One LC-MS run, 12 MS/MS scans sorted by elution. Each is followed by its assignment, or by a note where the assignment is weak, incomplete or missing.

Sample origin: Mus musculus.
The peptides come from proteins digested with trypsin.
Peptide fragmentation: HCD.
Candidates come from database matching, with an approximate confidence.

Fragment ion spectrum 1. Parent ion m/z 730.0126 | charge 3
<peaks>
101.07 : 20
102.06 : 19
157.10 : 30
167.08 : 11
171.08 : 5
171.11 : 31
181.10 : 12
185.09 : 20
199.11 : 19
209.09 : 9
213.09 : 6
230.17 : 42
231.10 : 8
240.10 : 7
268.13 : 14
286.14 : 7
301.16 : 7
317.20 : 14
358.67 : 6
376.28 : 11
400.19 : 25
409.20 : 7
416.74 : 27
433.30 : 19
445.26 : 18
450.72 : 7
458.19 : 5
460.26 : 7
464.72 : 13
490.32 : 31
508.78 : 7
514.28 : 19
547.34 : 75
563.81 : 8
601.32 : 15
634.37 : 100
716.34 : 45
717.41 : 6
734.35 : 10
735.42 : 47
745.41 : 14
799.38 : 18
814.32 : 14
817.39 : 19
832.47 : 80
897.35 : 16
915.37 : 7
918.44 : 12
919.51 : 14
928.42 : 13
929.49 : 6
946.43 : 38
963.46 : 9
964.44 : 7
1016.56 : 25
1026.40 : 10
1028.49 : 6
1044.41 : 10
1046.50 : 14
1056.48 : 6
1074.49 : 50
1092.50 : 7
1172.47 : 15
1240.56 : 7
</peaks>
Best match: (+229.16)-SQS(+79.97)SDTEQPSPTSGGGK(+229.16) - 80% / (+229.16)-SQSS(+79.97)DTEQPSPTSGGGK(+229.16) - 20%
The fragments leave the site open.
From protein: Eukaryotic translation initiation factor 4B (Eif4b, Q8BGD9)
Peak assignments, taking the likeliest candidate: 101.07 immonium Q; 102.06 immonium E; 157.10 internal-PS-CO; 167.08 internal-PS-H2O; 171.11 internal-PT-CO; 181.10 internal-PT-H2O; 185.09 internal-PS; 199.11 internal-PT; 213.09 internal-TE-H2O; 230.17 whole tag; 231.10 internal-TE; 268.13 internal-SPT-H2O; 286.14 internal-SPT; 317.20 b1; 376.28 y1; 416.74 y7 2+; 433.30 y2; 445.26 b2; 460.26 y8 2+; 490.32 y3; 508.78 y9 2+; 514.28 b3-H3PO4; 547.34 y4; 563.81 y10-H2O 2+; 601.32 b4-H3PO4; 634.37 y5; 716.34 b5-H3PO4; 717.41 y6-H2O; 735.42 y6; 814.32 b5; 817.39 b6-H3PO4; 832.47 y7; 897.35 b6-H2O; 915.37 b6; 919.51 y8; 946.43 b7-H3PO4; 1016.56 y9; 1026.40 b7-H2O; 1044.41 b7; 1074.49 b8-H3PO4; 1172.47 b8

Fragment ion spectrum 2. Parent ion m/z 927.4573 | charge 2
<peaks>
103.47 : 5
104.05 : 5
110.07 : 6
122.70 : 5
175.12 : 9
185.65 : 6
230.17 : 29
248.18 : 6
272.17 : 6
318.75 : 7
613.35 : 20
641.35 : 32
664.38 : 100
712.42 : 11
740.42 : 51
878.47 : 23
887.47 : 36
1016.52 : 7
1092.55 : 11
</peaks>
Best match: (+229.16)-GEGPAVPGDT(+79.97)PPPTPR - 90%
Molecular formula: C75[13C]4H126N20[15N]O28P
Error: +4.2 ppm
Matched intensity: 80%
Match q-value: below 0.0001
From protein: Liprin-alpha-3 (Ppfia3, P60469)
Peak assignments: 175.12 y1; 230.17 whole tag; 272.17 y2; 613.35 a5; 641.35 b5; 664.38 y6; 712.42 a6; 740.42 b6; 878.47 precursor-H3PO4 2+; 1016.52 y10-H3PO4; 1092.55 b10-H3PO4

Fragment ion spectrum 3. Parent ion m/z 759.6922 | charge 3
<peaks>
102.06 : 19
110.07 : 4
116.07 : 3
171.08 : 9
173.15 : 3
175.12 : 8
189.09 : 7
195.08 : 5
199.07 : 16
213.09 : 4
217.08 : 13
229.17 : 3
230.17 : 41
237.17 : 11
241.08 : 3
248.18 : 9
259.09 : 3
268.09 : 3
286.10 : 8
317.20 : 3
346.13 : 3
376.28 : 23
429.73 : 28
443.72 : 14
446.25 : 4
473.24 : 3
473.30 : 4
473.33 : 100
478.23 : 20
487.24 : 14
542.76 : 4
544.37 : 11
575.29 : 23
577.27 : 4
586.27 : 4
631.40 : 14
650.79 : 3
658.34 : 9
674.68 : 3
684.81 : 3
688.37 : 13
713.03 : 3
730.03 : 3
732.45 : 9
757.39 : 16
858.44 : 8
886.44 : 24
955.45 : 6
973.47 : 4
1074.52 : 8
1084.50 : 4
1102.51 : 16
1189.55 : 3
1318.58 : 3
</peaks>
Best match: (+229.16)-SEEIS(+79.97)ESESEETSAPK(+229.16) - 95%
Molecular formula: C85[13C]8H152N19[15N]2O42P
Error: +8.7 ppm
Matched intensity: 67%
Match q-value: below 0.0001
From protein: Atrophin-1 (Atn1, O35126)
Peak assignments: 102.06 immonium E; 171.08 internal-TS-H2O; 189.09 internal-TS; 199.07 internal-ES-H2O; 217.08 internal-ES; 230.17 whole tag; 237.17 y2 2+; 241.08 internal-EE-H2O; 259.09 internal-EE; 317.20 b1; 346.13 internal-ESE; 376.28 y1; 446.25 b2; 473.33 y2; 544.37 y3; 575.29 b3; 631.40 y4; 688.37 b4; 732.45 y5; 757.39 b5-H3PO4; 886.44 b6-H3PO4; 973.47 b7-H3PO4; 1102.51 b8-H3PO4; 1189.55 b9-H3PO4; 1318.58 b10-H3PO4

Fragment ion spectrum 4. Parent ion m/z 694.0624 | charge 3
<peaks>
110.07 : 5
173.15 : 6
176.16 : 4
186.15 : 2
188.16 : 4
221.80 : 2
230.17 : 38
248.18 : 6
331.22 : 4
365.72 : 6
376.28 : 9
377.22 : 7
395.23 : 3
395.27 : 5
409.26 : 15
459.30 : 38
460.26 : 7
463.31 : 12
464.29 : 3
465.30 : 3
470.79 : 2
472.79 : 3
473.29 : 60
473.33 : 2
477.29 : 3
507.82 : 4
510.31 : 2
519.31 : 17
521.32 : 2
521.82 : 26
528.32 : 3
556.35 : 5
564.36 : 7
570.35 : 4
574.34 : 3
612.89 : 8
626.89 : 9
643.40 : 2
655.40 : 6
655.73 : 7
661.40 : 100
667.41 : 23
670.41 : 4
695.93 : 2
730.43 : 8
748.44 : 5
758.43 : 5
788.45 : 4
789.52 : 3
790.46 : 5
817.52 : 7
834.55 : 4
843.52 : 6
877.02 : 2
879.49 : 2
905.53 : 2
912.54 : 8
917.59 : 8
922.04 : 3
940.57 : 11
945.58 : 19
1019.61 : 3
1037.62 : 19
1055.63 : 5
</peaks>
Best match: (+229.16)-TEK(+229.16)QPPIS(+79.97)PTSK(+229.16) - 99%
Molecular formula: C81[13C]12H158N18[15N]3O29P
Error: +3.3 ppm
Matched intensity: 66%
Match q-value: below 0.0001
From protein: Ankyrin-2 (Ank2, Q8C8R3)
Peak assignments: 230.17 whole tag; 331.22 b1; 365.72 y5-H3PO4 2+; 376.28 y1; 409.26 b3 2+; 460.26 b2; 463.31 y2; 464.29 b4-H2O 2+; 470.79 y7-H3PO4 2+; 473.29 b4 2+; 519.31 y8-H3PO4 2+; 521.82 b5 2+; 564.36 y3; 570.35 b6 2+; 626.89 b7 2+; 643.40 y4-H2O; 661.40 y4; 730.43 y5-H3PO4; 789.52 a3; 817.52 b3; 843.52 y6-H3PO4; 917.59 a4; 940.57 y7-H3PO4; 945.58 b4; 1037.62 y8-H3PO4

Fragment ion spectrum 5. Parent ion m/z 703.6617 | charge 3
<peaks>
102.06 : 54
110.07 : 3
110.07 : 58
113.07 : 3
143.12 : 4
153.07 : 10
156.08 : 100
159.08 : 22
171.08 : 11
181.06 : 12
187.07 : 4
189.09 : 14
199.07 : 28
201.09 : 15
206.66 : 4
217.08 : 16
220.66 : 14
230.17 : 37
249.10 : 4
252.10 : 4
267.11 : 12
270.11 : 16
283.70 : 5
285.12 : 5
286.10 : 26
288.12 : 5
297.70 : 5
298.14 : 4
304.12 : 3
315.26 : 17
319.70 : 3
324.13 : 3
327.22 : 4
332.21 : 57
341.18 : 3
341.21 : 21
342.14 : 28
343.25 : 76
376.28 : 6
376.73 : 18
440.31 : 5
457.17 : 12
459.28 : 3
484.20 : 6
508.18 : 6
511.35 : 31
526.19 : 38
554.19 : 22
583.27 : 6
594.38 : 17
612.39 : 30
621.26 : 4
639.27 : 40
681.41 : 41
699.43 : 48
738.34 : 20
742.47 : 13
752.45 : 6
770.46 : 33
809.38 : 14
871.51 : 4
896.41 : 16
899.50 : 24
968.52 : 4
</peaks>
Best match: (+229.16)-LPATSAESESAVIS(+79.97)DGEH - 99%
Molecular formula: C82[13C]4H139N21[15N]O37P
Error: +5.6 ppm
Matched intensity: 80%
From protein: Hydroxymethylglutaryl-coenzyme A synthase C-terminal domain-containing protein (Hmgcs1, Q3UJQ2)
Peak assignments: 102.06 immonium E; 110.07 immonium H; 156.08 y1; 159.08 internal-SA; 171.08 internal-TS-H2O; 187.07 internal-GE; 189.09 internal-TS; 199.07 internal-ES-H2O; 201.09 internal-AE; 217.08 internal-ES; 230.17 whole tag; 267.11 y2-H2O; 270.11 internal-SAE-H2O; 285.12 y2; 286.10 internal-SES-H2O; 288.12 internal-SAE; 304.12 internal-SES; 315.26 a1; 324.13 y3-H2O; 342.14 y3; 343.25 b1; 440.31 b2; 457.17 y4; 511.35 b3; 526.19 y5-H3PO4; 594.38 b4-H2O; 612.39 b4; 639.27 y6-H3PO4; 681.41 b5-H2O; 699.43 b5; 738.34 y7-H3PO4; 742.47 a6; 752.45 b6-H2O; 770.46 b6; 809.38 y8-H3PO4; 871.51 a7; 896.41 y9-H3PO4; 899.50 b7; 968.52 b8-H2O

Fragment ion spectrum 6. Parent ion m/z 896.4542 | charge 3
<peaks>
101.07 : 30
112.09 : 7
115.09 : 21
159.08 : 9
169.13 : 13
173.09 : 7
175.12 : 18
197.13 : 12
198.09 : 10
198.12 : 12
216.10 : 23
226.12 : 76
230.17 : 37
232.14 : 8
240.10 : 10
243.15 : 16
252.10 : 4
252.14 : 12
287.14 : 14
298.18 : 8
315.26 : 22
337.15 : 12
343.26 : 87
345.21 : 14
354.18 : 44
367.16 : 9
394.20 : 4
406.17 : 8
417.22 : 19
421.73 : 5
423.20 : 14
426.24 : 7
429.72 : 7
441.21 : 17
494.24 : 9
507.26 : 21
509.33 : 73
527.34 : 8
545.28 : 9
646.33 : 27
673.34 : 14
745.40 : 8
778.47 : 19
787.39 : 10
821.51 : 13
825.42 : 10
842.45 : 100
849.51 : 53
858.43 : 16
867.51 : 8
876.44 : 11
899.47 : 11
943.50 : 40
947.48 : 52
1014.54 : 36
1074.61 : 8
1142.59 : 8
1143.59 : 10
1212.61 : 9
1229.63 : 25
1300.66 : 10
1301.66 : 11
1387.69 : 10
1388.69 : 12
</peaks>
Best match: (+229.16)-LPS(+79.97)PTAAPQQSASQATPVTQGQGR - 95%
Molecular formula: C107[13C]4H185N33[15N]O41P
Error: +4.8 ppm
Matched intensity: 82%
From protein: Synapsin-1 (Syn1, O88935)
Peak assignments: 101.07 immonium Q; 112.09 immonium R-NH3; 159.08 internal-SA; 169.13 internal-PV-CO; 173.09 internal-TA; 175.12 y1; 197.13 internal-PV; 198.09 internal-QS-H2O; 198.12 internal-PQ-CO; 216.10 internal-QS; 226.12 internal-PQ; 230.17 whole tag; 232.14 y2; 287.14 internal-QSA; 298.18 internal-TPV; 315.26 a1; 343.26 b1; 354.18 internal-PQQ; 417.22 y4; 421.73 y8 2+; 426.24 internal-PVTQ; 441.21 internal-PQQS; 509.33 b3-H3PO4; 545.28 y5; 646.33 y6; 745.40 y7; 778.47 b6-H3PO4; 787.39 b5-H2O; 825.42 y8-NH3; 842.45 y8; 849.51 b7-H3PO4; 858.43 b6-H2O; 876.44 b6; 943.50 y9; 947.48 b7; 1014.54 y10; 1074.61 b9-H3PO4; 1142.59 y11; 1143.59 y11 isotope; 1229.63 y12; 1300.66 b10; 1301.66 b10 isotope; 1387.69 b11; 1388.69 b11 isotope

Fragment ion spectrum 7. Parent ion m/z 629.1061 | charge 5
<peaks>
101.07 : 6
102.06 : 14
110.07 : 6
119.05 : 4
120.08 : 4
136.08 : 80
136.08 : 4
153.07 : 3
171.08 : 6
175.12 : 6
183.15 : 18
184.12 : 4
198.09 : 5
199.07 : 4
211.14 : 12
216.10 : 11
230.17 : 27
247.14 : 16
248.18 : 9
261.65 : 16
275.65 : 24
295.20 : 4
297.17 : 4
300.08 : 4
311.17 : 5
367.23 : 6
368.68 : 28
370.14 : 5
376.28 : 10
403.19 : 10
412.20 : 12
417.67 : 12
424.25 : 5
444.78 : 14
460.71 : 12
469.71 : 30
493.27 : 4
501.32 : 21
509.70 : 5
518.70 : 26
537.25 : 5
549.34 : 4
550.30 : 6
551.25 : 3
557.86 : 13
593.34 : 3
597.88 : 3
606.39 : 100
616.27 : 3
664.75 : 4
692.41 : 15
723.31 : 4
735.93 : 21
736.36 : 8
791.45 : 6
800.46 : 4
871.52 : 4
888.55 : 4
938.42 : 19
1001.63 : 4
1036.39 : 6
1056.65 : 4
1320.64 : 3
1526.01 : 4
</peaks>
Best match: (+229.16)-HGS(+79.97)GADSDYENTQSGDPLLGLEGK(+229.16)R - 99%
Molecular formula: C123[13C]8H208N35[15N]2O50P
Error: +3.9 ppm
Matched intensity: 84%
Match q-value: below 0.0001
From protein: ARF GTPase-activating protein GIT1 (Git1, Q68FF6)
Peak assignments: 101.07 immonium Q; 102.06 immonium E; 110.07 immonium H; 136.08 immonium Y; 175.12 y1; 183.15 internal-PL-CO; 184.12 b1 2+; 198.09 internal-NT-H2O; 211.14 internal-PL; 216.10 internal-NT; 230.17 whole tag; 247.14 b3-H3PO4 2+; 275.65 b4-H3PO4 2+; 295.20 y3 2+; 311.17 b5-H3PO4 2+; 367.23 b1; 368.68 b6-H3PO4 2+; 412.20 b7-H3PO4 2+; 417.67 b6 2+; 424.25 b2; 444.78 y6 2+; 469.71 b8-H3PO4 2+; 493.27 b3-H3PO4; 501.32 y7 2+; 509.70 b8-H2O 2+; 518.70 b8 2+; 549.34 y8-NH3 2+; 550.30 b4-H3PO4; 551.25 b9-H3PO4 2+; 557.86 y8 2+; 597.88 y9-NH3 2+; 606.39 y9 2+; 664.75 b10 2+; 692.41 y11 2+; 723.31 b12-H3PO4 2+; 735.93 y12 2+; 736.36 b6-H3PO4; 791.45 y13-NH3 2+; 871.52 y6-NH3; 888.55 y6; 938.42 b8-H3PO4; 1001.63 y7; 1036.39 b8

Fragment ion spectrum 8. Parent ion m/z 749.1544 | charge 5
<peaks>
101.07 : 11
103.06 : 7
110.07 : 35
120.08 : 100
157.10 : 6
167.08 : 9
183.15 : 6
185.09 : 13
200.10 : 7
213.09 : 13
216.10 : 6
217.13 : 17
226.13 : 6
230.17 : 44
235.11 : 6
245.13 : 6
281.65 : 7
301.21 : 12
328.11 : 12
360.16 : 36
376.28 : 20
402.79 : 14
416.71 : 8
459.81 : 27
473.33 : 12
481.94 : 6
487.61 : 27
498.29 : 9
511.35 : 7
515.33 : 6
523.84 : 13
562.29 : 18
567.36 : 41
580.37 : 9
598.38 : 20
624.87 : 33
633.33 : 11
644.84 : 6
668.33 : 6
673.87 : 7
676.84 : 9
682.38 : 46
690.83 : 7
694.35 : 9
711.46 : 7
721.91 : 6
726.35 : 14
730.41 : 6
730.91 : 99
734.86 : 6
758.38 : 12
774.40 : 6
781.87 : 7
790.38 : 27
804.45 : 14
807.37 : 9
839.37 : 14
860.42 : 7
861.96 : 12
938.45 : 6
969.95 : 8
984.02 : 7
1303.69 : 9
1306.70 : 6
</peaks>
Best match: (+229.16)-M(+15.99)GQAGS(+79.97)TIS(+79.97)NSHAQPFDFPDDSQNAK(+229.16)K(+229.16) - 35% / (+229.16)-M(+15.99)GQAGS(+79.97)TISNS(+79.97)HAQPFDFPDDSQNAK(+229.16)K(+229.16) - 30% / (+229.16)-M(+15.99)GQAGST(+79.97)IS(+79.97)NSHAQPFDFPDDSQNAK(+229.16)K(+229.16) - 15% / (+229.16)-M(+15.99)GQAGST(+79.97)ISNS(+79.97)HAQPFDFPDDSQNAK(+229.16)K(+229.16) - 10%
The fragments leave the site open.
From protein: Gap junction alpha-1 protein (Gja1, P23242)
Peak assignments, taking the likeliest candidate: 101.07 immonium Q; 110.07 immonium H; 120.08 immonium F; 185.09 internal-PD-CO; 200.10 internal-QA; 213.09 internal-PD; 216.10 internal-SQ; 217.13 internal-PF-CO; 230.17 whole tag; 245.13 internal-PF; 328.11 internal-PDD; 360.16 internal-PFD; 376.28 y1; 402.79 y3 2+; 459.81 y4 2+; 487.61 y9 3+; 498.29 b3-CH4SO; 515.33 y5-NH3 2+; 523.84 y5 2+; 562.29 b3; 567.36 y6 2+; 624.87 y7 2+; 633.33 b4; 673.87 y8-NH3 2+; 682.38 y8 2+; 721.91 y9-H2O 2+; 730.91 y9 2+; 804.45 y10 2+; 839.37 b14-H3PO4 2+; 860.42 b7-H3PO4; 861.96 y11 2+; 984.02 y13 2+

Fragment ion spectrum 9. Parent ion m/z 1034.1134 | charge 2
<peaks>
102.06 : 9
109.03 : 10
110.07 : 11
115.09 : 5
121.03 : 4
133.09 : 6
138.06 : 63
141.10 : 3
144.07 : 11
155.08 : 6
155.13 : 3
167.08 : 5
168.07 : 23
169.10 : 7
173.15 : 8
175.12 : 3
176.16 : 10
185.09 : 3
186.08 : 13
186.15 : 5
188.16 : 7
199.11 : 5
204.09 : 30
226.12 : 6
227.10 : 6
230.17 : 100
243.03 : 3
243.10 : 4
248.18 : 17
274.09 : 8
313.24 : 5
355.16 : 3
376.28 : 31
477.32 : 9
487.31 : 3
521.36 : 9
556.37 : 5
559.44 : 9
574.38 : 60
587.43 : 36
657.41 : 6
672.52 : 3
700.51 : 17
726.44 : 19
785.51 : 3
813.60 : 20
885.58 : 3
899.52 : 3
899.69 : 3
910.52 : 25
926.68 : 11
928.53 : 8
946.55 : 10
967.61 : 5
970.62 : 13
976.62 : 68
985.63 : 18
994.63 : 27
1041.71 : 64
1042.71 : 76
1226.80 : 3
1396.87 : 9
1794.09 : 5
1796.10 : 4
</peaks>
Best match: (+229.16)-K(+229.16)LLLDPSST(+79.97)PTK(+229.16) - 75% / (+229.16)-K(+229.16)LLLDPS(+79.97)STPTK(+229.16) - 10% / (+229.16)-K(+229.16)LLLDPSS(+79.97)TPTK(+229.16) - 10%
The fragments leave the site open.
From protein: Ragulator complex protein LAMTOR1 (Lamtor1, Q9CQ22)
Peak assignments, taking the likeliest candidate: 230.17 whole tag; 376.28 y1; 477.32 y2; 556.37 y3-H2O; 559.44 a1; 574.38 y3; 587.43 b1; 657.41 y4-H3PO4; 672.52 a2; 700.51 b2; 813.60 b3; 926.68 b4; 928.53 y7-H3PO4; 1041.71 b5; 1042.71 b5 isotope

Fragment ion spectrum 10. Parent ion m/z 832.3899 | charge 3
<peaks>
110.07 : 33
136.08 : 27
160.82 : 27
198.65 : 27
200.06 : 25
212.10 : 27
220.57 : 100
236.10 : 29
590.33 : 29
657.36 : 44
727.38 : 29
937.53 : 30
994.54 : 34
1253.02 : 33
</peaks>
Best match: (+229.16)-NGGQASSS(+79.97)PNYEGPLHSLQSR - 50% / (+229.16)-NGGQASS(+79.97)SPNYEGPLHSLQSR - 25% / (+229.16)-NGGQAS(+79.97)SSPNYEGPLHSLQSR - 5% / (+229.16)-NGGQASSSPNY(+79.97)EGPLHSLQSR - 5%
The fragments leave the site open.
From protein: Transcription factor 4 (Tcf4, Q60722)
Peak assignments, taking the likeliest candidate: 110.07 immonium H; 136.08 immonium Y; 212.10 internal-PN; 590.33 y5; 657.36 b5; 727.38 y6; 937.53 y8; 994.54 y9

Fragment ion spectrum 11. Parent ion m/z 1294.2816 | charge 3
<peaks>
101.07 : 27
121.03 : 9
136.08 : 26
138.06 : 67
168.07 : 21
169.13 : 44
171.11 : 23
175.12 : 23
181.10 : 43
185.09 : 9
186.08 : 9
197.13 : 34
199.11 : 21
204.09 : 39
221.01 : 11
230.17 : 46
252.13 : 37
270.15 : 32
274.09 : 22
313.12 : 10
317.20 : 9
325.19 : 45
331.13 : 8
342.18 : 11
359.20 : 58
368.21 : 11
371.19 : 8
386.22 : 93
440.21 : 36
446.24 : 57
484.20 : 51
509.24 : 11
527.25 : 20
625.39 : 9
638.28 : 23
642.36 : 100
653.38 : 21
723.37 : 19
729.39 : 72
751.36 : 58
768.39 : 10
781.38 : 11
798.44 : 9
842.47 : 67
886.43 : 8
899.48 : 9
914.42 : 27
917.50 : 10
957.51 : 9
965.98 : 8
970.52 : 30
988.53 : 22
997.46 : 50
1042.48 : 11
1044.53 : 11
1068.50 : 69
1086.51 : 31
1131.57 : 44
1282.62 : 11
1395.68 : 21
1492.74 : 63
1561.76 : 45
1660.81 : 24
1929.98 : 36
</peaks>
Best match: (+229.16)-SS(+79.97)PGLYTAPVQDSLQPTAVS(+79.97)PTYSSDISPVSPSR - 98%
Molecular formula: C160[13C]4H261N40[15N]O63P2
Error: +4.4 ppm
Matched intensity: 83%
From protein: Synaptopodin (Synpo, Q8CC35)
Peak assignments: 101.07 immonium Q; 136.08 immonium Y; 169.13 internal-PV-CO; 171.11 internal-GL; 175.12 y1; 181.10 internal-PT-H2O; 185.09 internal-SP; 197.13 internal-PV; 199.11 internal-PT; 230.17 whole tag; 252.13 internal-TAP-H2O; 270.15 internal-TAP; 313.12 internal-QDS-H2O; 317.20 b1; 325.19 internal-PVQ; 331.13 internal-QDS; 342.18 y3-NH3; 359.20 y3; 371.19 internal-SPVS; 386.22 b2-H3PO4; 440.21 internal-PVQD; 446.24 y4; 484.20 b2; 527.25 internal-PVQDS; 638.28 b4; 642.36 y6; 653.38 b5-H3PO4; 723.37 a5; 729.39 y7; 751.36 b5; 781.38 y15-H3PO4 2+; 842.47 y8; 886.43 a6; 914.42 b6; 917.50 b7-H3PO4; 957.51 y9; 988.53 b8-H3PO4; 997.46 b7-H2O; 1044.53 y10; 1068.50 b8-H2O; 1086.51 b8; 1131.57 y11; 1282.62 b10; 1395.68 y13; 1492.74 y14; 1561.76 y15-H3PO4; 1660.81 y16-H3PO4

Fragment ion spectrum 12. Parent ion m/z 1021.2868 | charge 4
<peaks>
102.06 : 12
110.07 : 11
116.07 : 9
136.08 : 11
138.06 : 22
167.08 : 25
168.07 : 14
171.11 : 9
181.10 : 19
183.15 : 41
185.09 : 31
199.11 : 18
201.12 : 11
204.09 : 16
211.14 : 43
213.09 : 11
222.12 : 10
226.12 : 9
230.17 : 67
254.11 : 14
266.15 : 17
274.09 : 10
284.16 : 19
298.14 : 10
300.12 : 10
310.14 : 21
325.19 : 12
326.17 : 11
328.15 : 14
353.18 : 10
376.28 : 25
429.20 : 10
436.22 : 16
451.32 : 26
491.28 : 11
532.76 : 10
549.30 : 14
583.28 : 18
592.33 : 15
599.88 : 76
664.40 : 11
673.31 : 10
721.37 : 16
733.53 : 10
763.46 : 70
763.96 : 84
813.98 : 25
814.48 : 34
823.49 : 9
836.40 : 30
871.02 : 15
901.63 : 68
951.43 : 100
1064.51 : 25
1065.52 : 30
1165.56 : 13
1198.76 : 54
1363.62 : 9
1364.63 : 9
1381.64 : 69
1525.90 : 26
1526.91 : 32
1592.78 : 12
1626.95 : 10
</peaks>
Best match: (+229.16)-GGFTEDDLTTDPLLSTS(+79.97)PSVITPTEPAEPAK(+229.16)K(+229.16) - 50% / (+229.16)-GGFTEDDLTTDPLLS(+79.97)TSPSVITPTEPAEPAK(+229.16)K(+229.16) - 15% / (+229.16)-GGFTEDDLTTDPLLSTSPS(+79.97)VITPTEPAEPAK(+229.16)K(+229.16) - 10% / (+229.16)-GGFTEDDLTTDPLLST(+79.97)SPSVITPTEPAEPAK(+229.16)K(+229.16) - 10%
The fragments leave the site open.
From protein: Microtubule-associated protein 9 (Map9, Q3TRR0)
Peak assignments, taking the likeliest candidate: 102.06 immonium E; 167.08 internal-PS-H2O; 171.11 internal-TP-CO; 181.10 internal-TP-H2O; 183.15 internal-PL-CO; 185.09 internal-PS; 199.11 internal-TP; 201.12 internal-LS; 211.14 internal-PL; 213.09 internal-DP; 230.17 whole tag; 266.15 internal-PSV-H2O; 284.16 internal-PSV; 298.14 internal-EPA; 310.14 internal-PTE-H2O; 326.17 internal-DPL; 328.15 internal-PTE; 376.28 y1; 429.20 internal-TPTE; 451.32 y4 2+; 491.28 b3; 592.33 b4; 599.88 y7 2+; 664.40 y8 2+; 721.37 b5; 733.53 y2; 763.46 y10 2+; 763.96 y10 2+ isotope; 813.98 y11 2+; 814.48 y11 2+ isotope; 823.49 internal-PAEPAK(+229.16); 836.40 b6; 901.63 y4; 951.43 b7; 1064.51 b8; 1065.52 b8 isotope; 1165.56 b9; 1198.76 y7; 1363.62 b11-H2O; 1364.63 b11-H2O isotope; 1381.64 b11; 1525.90 y10; 1526.91 y10 isotope; 1626.95 y11